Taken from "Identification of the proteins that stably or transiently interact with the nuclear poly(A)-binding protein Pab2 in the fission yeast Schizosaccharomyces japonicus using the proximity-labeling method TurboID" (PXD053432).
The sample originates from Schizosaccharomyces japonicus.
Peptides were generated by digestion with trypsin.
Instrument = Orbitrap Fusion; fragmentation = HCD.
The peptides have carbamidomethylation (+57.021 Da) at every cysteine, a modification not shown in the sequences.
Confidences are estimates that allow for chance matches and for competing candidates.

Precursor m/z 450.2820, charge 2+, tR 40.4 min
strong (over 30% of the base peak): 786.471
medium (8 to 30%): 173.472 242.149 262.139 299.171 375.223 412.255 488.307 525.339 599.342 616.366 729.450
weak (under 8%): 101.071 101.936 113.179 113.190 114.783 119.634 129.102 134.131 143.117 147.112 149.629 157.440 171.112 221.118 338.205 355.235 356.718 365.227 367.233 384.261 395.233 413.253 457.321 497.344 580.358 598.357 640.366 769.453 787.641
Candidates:
- LGLQLIDK, confident, 99%
Precursor error: +0.8 ppm; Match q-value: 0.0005; Protein: Lactoylglutathione lyase (glo1, B6K7L2); Residues: 185-192; Observed mass: 898.549 Da
Fragment ions: Imm-Q at 101.071, y1-H2O at 129.102, a2 at 143.117, y1 at 147.112, b2 at 171.112, int(LQ) at 242.149, y2 at 262.139, int(GLQ) at 299.171, int(LQL) at 355.235, y6-NH3++ at 356.718, y6++ at 365.227, y3 at 375.223, a4 at 384.261, b4-NH3 at 395.233, b4 at 412.255, y4 at 488.307, a5 at 497.344, b5 at 525.339, y5-H2O at 598.357, y5-NH3 at 599.342, y5 at 616.366, y6 at 729.450, y7 at 786.471